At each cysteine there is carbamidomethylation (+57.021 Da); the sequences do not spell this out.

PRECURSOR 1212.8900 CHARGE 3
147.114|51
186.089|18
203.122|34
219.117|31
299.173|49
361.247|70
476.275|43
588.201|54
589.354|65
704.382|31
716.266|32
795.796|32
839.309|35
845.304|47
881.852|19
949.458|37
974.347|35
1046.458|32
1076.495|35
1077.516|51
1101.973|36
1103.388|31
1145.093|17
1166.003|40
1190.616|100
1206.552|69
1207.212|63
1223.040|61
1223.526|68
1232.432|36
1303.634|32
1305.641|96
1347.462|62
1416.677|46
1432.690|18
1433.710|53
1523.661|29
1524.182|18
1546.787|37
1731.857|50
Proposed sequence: MVDEDQEEEEDKDSILGQIQN(deam)LQNMDLDTIK
Probability correct: 90%
Chemical formula: C149H242N38O63S2 | Calculated mass: 3635.6342 Da | Precursor mass error: +3.8 ppm | Matched intensity: 51% | From protein: Complexin-4 (CPLX4, Q7Z7G2) | Protein's organism: Homo sapiens
Interpreted peaks: 147.114 [y1] | 186.089 [int GQ] | 203.122 [a2] | 299.173 [int LGQ] | 361.247 [y3] | 476.275 [y4] | 589.354 [y5] | 704.382 [y6] | 949.458 [y8] | 1077.516 [y9] | 1190.616 [y10] | 1207.212 [p-NH3(3+)] | 1305.641 [y11] | 1416.677 [y12-NH3] | 1433.710 [y12] | 1546.787 [y13] | 1731.857 [y15]

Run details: The material is from Homo sapiens. Protease used: trypsin. Ions fragmented via HCD.